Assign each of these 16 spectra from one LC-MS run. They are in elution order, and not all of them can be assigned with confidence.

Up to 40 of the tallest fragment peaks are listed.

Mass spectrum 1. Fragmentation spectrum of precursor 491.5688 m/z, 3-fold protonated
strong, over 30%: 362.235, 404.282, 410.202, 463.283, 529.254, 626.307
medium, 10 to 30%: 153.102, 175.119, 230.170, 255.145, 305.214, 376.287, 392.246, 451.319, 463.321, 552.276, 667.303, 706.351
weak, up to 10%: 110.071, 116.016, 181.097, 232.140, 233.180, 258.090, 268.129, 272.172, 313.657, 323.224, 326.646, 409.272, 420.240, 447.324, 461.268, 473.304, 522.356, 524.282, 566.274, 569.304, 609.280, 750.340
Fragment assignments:
| m/z | ion |
|---|---|
| 175.119 | y(1) |
| 272.172 | y(2) |
| 529.254 | y(4) |
| 626.307 | y(5) |
| 313.657 | y(5)^2+ |
| 392.246 | b(1) |
| 552.276 | b(2) |
| 667.303 | b(3) |
| 750.340 | b(4) |
| 255.145 | y(2)-NH3 |
| 609.280 | y(5)-NH3 |
| 524.282 | a(2) |
| 305.214 | intact tag |
Peptide call: (+304.21)-SC(+57.02)DT(-18.01)PPPC(+57.02)PR - 0.90
Neutral mass: 1471.685 Da
Stretches of unproven order: P7-C8

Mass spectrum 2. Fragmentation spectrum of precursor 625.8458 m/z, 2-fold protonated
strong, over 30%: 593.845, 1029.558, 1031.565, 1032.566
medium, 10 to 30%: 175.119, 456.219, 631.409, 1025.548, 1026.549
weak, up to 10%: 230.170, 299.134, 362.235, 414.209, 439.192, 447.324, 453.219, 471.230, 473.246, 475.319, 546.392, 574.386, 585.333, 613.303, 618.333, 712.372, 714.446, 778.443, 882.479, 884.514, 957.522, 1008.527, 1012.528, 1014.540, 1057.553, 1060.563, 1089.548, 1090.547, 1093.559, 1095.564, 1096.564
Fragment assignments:
| m/z | ion |
|---|---|
| 175.119 | y(1) |
| 473.246 | y(4) |
| 362.235 | b(1) |
| 475.319 | b(2) |
| 574.386 | b(3) |
| 631.409 | b(4) |
| 778.443 | b(5) |
| 456.219 | y(4)-NH3 |
| 613.303 | y(6)-CH4SO |
| 712.372 | y(7)-CH4SO |
| 714.446 | b(5)-CH4SO |
| 884.514 | b(7)-CH4SO |
| 447.324 | a(2) |
| 546.392 | a(3) |
| 593.845 | prec-CH4SO^2+ |
Peptide call: (+304.21)-GIVGM(+15.99)P(+15.99)GQR - 0.70; alternatively none of these - 0.30
Neutral mass: 1249.677 Da

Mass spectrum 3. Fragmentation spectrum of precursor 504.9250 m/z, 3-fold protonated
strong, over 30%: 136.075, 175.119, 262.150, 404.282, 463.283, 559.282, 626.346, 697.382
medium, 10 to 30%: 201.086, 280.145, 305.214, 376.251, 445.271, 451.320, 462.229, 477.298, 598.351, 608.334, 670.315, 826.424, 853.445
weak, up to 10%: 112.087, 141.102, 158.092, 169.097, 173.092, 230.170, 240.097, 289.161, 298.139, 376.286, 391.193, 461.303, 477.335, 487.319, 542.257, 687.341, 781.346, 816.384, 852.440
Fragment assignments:
| m/z | ion |
|---|---|
| 175.119 | y(1) |
| 262.150 | y(2) |
| 391.193 | y(3) |
| 462.229 | y(4) |
| 559.282 | y(5) |
| 280.145 | y(5)^2+ |
| 687.341 | y(6) |
| 816.384 | y(7) |
| 376.251 | b(1) |
| 463.283 | b(2) |
| 626.346 | b(3) |
| 697.382 | b(4) |
| 826.424 | b(5) |
| 158.092 | y(1)-NH3 |
| 542.257 | y(5)-NH3 |
| 670.315 | y(6)-NH3 |
| 445.271 | b(2)-H2O |
| 608.334 | b(3)-H2O |
| 598.351 | a(3) |
| 141.102 | int PA-CO |
| 169.097 | int PA |
| 173.092 | int AQ(+0.98)-CO |
| 201.086 | int AQ(+0.98) |
| 298.139 | int PAE |
| 112.087 | imm R-NH3 |
| 136.075 | imm Y |
| 305.214 | intact tag |
Peptide call: (+304.21)-ASYAQ(+0.98)QPAESR - 0.99
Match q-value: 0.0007
Neutral mass: 1511.753 Da
Stretches of unproven order: none

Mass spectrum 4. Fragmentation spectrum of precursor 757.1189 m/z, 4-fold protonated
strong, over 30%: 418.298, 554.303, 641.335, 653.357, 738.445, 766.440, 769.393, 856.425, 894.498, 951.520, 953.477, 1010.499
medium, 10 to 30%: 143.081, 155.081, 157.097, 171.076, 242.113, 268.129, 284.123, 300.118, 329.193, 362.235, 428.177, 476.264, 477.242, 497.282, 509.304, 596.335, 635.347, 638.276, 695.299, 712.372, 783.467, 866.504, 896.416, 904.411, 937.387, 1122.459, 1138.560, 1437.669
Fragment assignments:
| m/z | ion |
|---|---|
| 329.193 | y(3) |
| 497.282 | y(5) |
| 554.303 | y(6) |
| 641.335 | y(7) |
| 712.372 | y(8) |
| 769.393 | y(9) |
| 856.425 | y(10) |
| 953.477 | y(11) |
| 477.242 | y(11)^2+ |
| 1010.499 | y(12) |
| 1138.560 | y(13) |
| 1437.669 | y(16) |
| 904.411 | y(20)^2+ |
| 362.235 | b(1) |
| 509.304 | b(2) |
| 596.335 | b(3) |
| 653.357 | b(4) |
| 766.440 | b(5) |
| 894.498 | b(6) |
| 951.520 | b(7) |
| 635.347 | b(4)-H2O |
| 738.445 | a(5) |
| 866.504 | a(6) |
| 143.081 | int P(+15.99)G-CO |
| 155.081 | int GP |
| 171.076 | int P(+15.99)G |
| 242.113 | int GPS |
| 268.129 | int GPP(+15.99) |
| 284.123 | int P(+15.99)GP(+15.99) |
| 300.118 | int P(+15.99)GE |
| 428.177 | int P(+15.99)GEQ |
Peptide call: (+304.21)-GFSGLQGPP(+15.99)GP(+15.99)P(+15.99)GSP(+15.99)GEQGPSGASGPAGPR - 0.35; alternatively (+304.21)-GFSGLQGP(+15.99)P(+15.99)GPP(+15.99)GSP(+15.99)GEQGPSGASGPAGPR - 0.35; alternatively none of these - 0.30
Localization is not certain.
Neutral mass: 3024.446 Da

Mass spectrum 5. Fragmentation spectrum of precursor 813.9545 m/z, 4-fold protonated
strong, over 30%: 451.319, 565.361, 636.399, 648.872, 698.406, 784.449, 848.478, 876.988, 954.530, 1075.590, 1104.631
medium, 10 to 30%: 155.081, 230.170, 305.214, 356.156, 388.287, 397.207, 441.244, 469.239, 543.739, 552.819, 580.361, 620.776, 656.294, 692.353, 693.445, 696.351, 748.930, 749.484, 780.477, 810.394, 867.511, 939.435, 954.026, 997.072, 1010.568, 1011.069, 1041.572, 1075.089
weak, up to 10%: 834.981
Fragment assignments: nothing assigned
Peptide call: no confident match
Neutral mass: 3251.789 Da

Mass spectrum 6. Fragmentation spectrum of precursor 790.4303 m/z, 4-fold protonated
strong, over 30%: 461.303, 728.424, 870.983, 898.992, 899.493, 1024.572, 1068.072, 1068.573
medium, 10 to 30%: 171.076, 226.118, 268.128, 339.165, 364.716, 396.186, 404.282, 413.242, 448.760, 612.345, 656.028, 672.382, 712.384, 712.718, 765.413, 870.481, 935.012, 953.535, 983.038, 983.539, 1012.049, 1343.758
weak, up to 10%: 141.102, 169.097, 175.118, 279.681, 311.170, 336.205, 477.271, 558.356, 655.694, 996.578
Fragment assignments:
| m/z | ion |
|---|---|
| 175.118 | y(1) |
| 612.345 | y(6) |
| 1343.758 | y(10) |
| 672.382 | y(10)^2+ |
| 765.413 | y(12)^2+ |
| 870.481 | y(14)^2+ |
| 898.992 | y(15)^2+ |
| 983.038 | y(17)^2+ |
| 655.694 | y(17)^3+ |
| 1068.072 | y(19)^2+ |
| 712.384 | y(19)^3+ |
| 404.282 | b(1) |
| 461.303 | b(2) |
| 558.356 | b(3) |
| 728.424 | b(5) |
| 953.535 | b(8) |
| 1024.572 | b(9) |
| 996.578 | a(9) |
| 141.102 | int PA-CO |
| 169.097 | int PA |
| 171.076 | int P(+15.99)G |
| 226.118 | int GPA |
| 268.128 | int GPP(+15.99) |
| 339.165 | int P(+15.99)GPA |
| 396.186 | int P(+15.99)GPAG |
| 656.028 | y(17)^3+ isotope |
| 712.718 | y(19)^3+ isotope |
| 870.983 | y(14)^2+ isotope |
| 899.493 | y(15)^2+ isotope |
| 983.539 | y(17)^2+ isotope |
| 1068.573 | y(19)^2+ isotope |
Peptide call: (+304.21)-VGPP(+15.99)GPAGAP(+15.99)GPAGPLGEP(+15.99)GK(+304.21)EGPP(+15.99)GLR - 0.35; alternatively none of these - 0.65
Neutral mass: 3157.692 Da

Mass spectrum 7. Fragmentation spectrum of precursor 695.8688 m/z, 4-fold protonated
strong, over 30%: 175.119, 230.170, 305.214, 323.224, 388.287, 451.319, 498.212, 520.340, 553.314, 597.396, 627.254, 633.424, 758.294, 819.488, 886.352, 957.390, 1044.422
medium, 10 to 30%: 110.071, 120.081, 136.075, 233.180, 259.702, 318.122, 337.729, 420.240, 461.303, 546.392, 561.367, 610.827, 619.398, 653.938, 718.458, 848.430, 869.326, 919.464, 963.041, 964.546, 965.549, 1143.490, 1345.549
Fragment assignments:
| m/z | ion |
|---|---|
| 175.119 | y(1) |
| 498.212 | y(3) |
| 627.254 | y(4) |
| 758.294 | y(5) |
| 886.352 | y(6) |
| 957.390 | y(7) |
| 1044.422 | y(8) |
| 1143.490 | y(9) |
| 1345.549 | y(11) |
| 520.340 | b(2) |
| 633.424 | b(3) |
| 597.396 | b(5)^2+ |
| 653.938 | b(6)^2+ |
| 718.458 | b(7)^2+ |
| 819.488 | b(9)^2+ |
| 318.122 | y(2)-NH3 |
| 869.326 | y(6)-NH3 |
| 546.392 | int K(+304.21)I |
| 561.367 | int QK(+304.21) |
| 136.075 | imm Y |
| 305.214 | intact tag |
Peptide call: SK(+304.21)IQK(+304.21)LESDVSAQMEYC(+57.02)R - 0.98
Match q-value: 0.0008
Neutral mass: 2779.446 Da
Stretches of unproven order: S1-K2, Q4-K5, S8-D9, Y16-C17

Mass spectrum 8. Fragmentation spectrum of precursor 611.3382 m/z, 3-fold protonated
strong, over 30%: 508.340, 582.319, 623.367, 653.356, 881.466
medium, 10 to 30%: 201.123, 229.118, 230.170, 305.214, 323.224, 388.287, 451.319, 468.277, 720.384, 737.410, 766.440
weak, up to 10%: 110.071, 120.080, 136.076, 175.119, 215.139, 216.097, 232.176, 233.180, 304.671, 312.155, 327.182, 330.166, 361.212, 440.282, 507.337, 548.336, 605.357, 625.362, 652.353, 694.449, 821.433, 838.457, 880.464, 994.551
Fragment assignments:
| m/z | ion |
|---|---|
| 451.319 | y(1) |
| 508.340 | y(2) |
| 623.367 | y(3) |
| 737.410 | y(4) |
| 838.457 | y(5) |
| 468.277 | b(1) |
| 582.319 | b(2) |
| 653.356 | b(3) |
| 766.440 | b(4) |
| 881.466 | b(5) |
| 994.551 | b(6) |
| 605.357 | y(3)-H2O |
| 720.384 | y(4)-NH3 |
| 821.433 | y(5)-NH3 |
| 440.282 | a(1) |
| 625.362 | a(3) |
| 201.123 | int LD-CO |
| 215.139 | int LT |
| 216.097 | int TN |
| 229.118 | int LD |
| 312.155 | int DLT-H2O |
| 330.166 | int DLT |
| 136.076 | imm Y |
| 305.214 | intact tag |
Peptide call: (+304.21)-YNALDLTNN(+0.98)GK(+304.21) - 0.99
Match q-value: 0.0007
Neutral mass: 1830.993 Da
Stretches of unproven order: none

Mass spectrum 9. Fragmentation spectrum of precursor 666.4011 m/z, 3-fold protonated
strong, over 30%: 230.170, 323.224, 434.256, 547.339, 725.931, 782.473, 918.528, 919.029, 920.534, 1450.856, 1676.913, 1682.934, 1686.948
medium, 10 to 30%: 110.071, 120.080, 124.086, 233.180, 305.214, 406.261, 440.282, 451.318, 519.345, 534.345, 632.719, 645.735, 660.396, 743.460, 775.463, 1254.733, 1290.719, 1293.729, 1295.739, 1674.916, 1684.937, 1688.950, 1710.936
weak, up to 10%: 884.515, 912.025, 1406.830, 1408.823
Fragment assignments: nothing assigned
Peptide call: no peptide assigned
Neutral mass: 1996.181 Da

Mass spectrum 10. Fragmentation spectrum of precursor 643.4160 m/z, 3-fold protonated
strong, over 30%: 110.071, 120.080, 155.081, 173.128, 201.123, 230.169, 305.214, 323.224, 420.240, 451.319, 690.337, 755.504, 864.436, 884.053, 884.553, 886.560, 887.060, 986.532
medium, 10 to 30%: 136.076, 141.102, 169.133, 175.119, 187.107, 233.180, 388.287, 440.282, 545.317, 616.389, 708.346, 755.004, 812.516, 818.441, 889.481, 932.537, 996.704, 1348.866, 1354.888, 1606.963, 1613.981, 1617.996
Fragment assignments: nothing assigned
Peptide call: unknown
Neutral mass: 1927.226 Da

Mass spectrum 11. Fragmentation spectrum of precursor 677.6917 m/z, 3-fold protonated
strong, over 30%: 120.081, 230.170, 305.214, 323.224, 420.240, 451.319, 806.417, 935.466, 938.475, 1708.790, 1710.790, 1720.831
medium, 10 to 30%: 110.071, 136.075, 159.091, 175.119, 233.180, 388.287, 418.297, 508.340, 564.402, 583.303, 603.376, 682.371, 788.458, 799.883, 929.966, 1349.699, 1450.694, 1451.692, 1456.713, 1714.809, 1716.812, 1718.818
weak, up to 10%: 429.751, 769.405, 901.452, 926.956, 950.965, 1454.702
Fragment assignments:
| m/z | ion |
|---|---|
| 451.319 | y(1) |
| 508.340 | y(2) |
| 1349.699 | y(10) |
| 806.417 | y(12)^2+ |
| 420.240 | b(1) |
| 583.303 | b(2) |
| 682.371 | b(3) |
| 769.405 | b(4) |
| 120.081 | imm F |
| 136.075 | imm Y |
| 305.214 | intact tag |
Peptide call: (+304.21)-DYVSQFEGSALGK(+304.21) with a sodium ion in place of a proton (+21.982 Da) (unlocalised) - 0.90
Neutral mass: 2030.053 Da

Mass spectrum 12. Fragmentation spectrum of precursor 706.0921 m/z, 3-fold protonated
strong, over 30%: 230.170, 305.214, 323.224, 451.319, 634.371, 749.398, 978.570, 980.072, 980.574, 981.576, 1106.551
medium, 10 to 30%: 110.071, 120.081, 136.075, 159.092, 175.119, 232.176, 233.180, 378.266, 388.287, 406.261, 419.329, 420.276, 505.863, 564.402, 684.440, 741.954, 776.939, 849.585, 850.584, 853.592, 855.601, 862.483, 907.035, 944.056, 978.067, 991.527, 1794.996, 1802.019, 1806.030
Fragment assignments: nothing assigned
Peptide call: not identified
Neutral mass: 2115.254 Da

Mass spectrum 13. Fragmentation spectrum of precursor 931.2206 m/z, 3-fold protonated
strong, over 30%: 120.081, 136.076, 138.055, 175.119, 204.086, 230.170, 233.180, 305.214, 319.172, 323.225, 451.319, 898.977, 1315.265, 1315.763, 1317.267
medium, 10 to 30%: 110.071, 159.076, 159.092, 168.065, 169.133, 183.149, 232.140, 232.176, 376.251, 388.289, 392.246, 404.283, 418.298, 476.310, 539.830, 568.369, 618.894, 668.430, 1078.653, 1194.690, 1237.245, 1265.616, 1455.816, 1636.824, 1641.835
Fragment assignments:
| m/z | ion |
|---|---|
| 175.119 | y(1) |
| 232.140 | y(2) |
| 319.172 | y(3) |
| 1078.653 | y(7) |
| 539.830 | y(7)^2+ |
| 1455.816 | y(10) |
| 404.283 | b(1) |
| 476.310 | b(3)^2+ |
| 568.369 | b(5)^2+ |
| 618.894 | b(6)^2+ |
| 668.430 | b(7)^2+ |
| 136.076 | imm Y |
| 305.214 | intact tag |
Peptide call: (+304.21)-VK(+304.21)DLATVYVDVLK(+304.21)DSGR via the M+1 peak - 0.99
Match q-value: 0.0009
Neutral mass: 2790.640 Da (M+1 peak)
Stretches of unproven order: K2-D3, L4-A5, Y8-D10, V11-D14

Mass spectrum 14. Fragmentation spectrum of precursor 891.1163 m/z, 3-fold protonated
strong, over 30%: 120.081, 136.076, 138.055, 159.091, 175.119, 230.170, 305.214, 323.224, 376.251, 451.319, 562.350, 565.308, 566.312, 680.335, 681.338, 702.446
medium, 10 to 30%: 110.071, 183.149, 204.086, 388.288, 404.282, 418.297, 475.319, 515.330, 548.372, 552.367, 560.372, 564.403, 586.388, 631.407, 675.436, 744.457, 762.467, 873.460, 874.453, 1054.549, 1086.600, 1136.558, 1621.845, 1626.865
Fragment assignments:
| m/z | ion |
|---|---|
| 175.119 | y(1) |
| 874.453 | y(7) |
| 1136.558 | y(9) |
| 376.251 | b(1) |
| 560.372 | b(3) |
| 631.407 | b(4) |
| 702.446 | b(5) |
| 120.081 | imm F |
| 305.214 | intact tag |
Peptide call: (+304.21)-AALAAFNAQNNGSN(+0.98)FQLEEISR via the M+1 peak - 0.20; alternatively (+304.21)-AALAAFNAQNN(+0.98)GSN(+0.98)FQLEEISR - 0.10; alternatively (+304.21)-AALAAFNAQN(+0.98)NGSNFQLEEISR via the M+1 peak - 0.05; alternatively (+304.21)-AALAAFNAQN(+0.98)NGSN(+0.98)FQLEEISR - 0.05; alternatively none of these - 0.60
Neutral mass: 2670.327 Da (M+1 peak)

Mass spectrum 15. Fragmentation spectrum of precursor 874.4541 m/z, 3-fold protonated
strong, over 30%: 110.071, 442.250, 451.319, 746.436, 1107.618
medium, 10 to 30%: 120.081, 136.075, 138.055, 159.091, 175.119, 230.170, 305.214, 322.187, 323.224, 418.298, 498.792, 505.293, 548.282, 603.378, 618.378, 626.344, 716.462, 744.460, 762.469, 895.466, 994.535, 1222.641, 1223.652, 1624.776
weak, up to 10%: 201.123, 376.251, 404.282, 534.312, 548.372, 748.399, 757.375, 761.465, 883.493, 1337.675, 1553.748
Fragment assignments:
| m/z | ion |
|---|---|
| 175.119 | y(1) |
| 322.187 | y(2) |
| 548.282 | y(4) |
| 748.399 | y(6) |
| 895.466 | y(7) |
| 994.535 | y(8) |
| 1107.618 | y(9) |
| 1222.641 | y(10) |
| 1337.675 | y(11) |
| 1553.748 | y(13) |
| 1624.776 | y(14) |
| 376.251 | b(1) |
| 505.293 | b(2) |
| 618.378 | b(3) |
| 746.436 | b(4) |
| 883.493 | b(5) |
| 442.250 | b(5)^2+ |
| 498.792 | b(6)^2+ |
| 534.312 | b(7)^2+ |
| 757.375 | b(11)^2+ |
| 201.123 | int TV |
| 110.071 | imm H |
| 120.081 | imm F |
| 305.214 | intact tag |
| 1223.652 | y(10) isotope |
Peptide call: (+304.21)-AELQHIATDDN(+0.98)LVFTVPEFR via the M+1 peak - 0.90
Neutral mass: 2620.340 Da (M+1 peak)
Stretches of unproven order: T8-D9, T15-V16, P17-E18

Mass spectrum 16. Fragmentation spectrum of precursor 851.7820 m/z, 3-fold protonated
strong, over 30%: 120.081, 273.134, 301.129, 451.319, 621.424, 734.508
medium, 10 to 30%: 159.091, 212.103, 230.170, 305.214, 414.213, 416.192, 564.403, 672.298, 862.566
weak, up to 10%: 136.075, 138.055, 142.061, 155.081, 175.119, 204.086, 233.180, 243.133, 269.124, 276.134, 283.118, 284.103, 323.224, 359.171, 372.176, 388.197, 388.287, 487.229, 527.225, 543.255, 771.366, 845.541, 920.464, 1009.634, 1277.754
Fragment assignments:
| m/z | ion |
|---|---|
| 451.319 | y(1) |
| 564.403 | y(2) |
| 621.424 | y(3) |
| 734.508 | y(4) |
| 862.566 | y(5) |
| 1009.634 | y(6) |
| 1277.754 | y(9) |
| 301.129 | b(2) |
| 414.213 | b(3) |
| 543.255 | b(4) |
| 672.298 | b(5) |
| 771.366 | b(6) |
| 845.541 | y(5)-NH3 |
| 283.118 | b(2)-H2O |
| 284.103 | b(2)-NH3 |
| 273.134 | a(2) |
| 155.081 | int GP |
| 212.103 | int PN |
| 243.133 | int IE |
| 269.124 | int GPN |
| 276.134 | int FQ |
| 359.171 | int PNF |
| 372.176 | int IEE |
| 416.192 | int GPNF |
| 487.229 | int PNFQ |
| 120.081 | imm F |
| 159.091 | imm W |
| 305.214 | intact tag |
Peptide call: NWIEEVTGM(+15.99)SIGPNFQLGLK(+304.21) - 0.95
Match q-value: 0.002
Neutral mass: 2552.324 Da
Stretches of unproven order: N1-W2, T7-I11, G12-N14

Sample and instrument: The sample material stems from Homo sapiens. Digest: trypsin. Which instrument and fragmentation? Orbitrap Exploris 480 and HCD.